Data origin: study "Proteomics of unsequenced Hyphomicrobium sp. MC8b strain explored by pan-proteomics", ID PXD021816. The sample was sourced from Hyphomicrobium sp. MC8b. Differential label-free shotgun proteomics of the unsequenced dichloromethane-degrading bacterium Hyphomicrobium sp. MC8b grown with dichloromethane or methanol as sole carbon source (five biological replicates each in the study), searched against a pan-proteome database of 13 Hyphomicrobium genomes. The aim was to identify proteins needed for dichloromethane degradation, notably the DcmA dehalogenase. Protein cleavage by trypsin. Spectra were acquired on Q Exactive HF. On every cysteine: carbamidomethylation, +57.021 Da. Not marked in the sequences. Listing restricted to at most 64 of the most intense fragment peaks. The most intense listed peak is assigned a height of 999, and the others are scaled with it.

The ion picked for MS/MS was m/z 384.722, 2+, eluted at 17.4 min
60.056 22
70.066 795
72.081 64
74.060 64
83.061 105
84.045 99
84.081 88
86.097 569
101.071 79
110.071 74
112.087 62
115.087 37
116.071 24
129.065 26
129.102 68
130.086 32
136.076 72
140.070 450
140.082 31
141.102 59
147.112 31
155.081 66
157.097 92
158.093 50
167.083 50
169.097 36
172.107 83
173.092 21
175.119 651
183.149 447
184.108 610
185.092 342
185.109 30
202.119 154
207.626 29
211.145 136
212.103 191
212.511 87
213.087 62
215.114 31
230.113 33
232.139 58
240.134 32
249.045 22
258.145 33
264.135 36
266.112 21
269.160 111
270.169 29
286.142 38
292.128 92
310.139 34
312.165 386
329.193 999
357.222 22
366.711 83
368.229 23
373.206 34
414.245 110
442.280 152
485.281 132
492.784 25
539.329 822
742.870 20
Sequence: QTPLPGR
Probability correct: 0.99
PTMs: none; Formula: C33H57N11O10; Theoretical neutral mass: 767.4290 Da; Matched intensity: 64%; Cleavages seen: 5 of 6; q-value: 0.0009; Order taken from the database: Q1-T2
Peaks accounted for: 175.119 (y1); 232.139 (y2); 329.193 (y3); 442.280 (y4); 539.329 (y5); 270.169 (y5++); 230.113 (b2); 158.093 (y1-NH3); 215.114 (y2-NH3); 312.165 (y3-NH3); 212.103 (b2-H2O); 213.087 (b2-NH3); 310.139 (b3-NH3); 101.071 (a1); 202.119 (a2); 155.081 (internal PG); 183.149 (internal PL-CO); 211.145 (internal PL); 70.066 (immonium P); 74.060 (immonium T); 84.045 (immonium Q-NH3); 86.097 (immonium L/I); 112.087 (immonium R-NH3)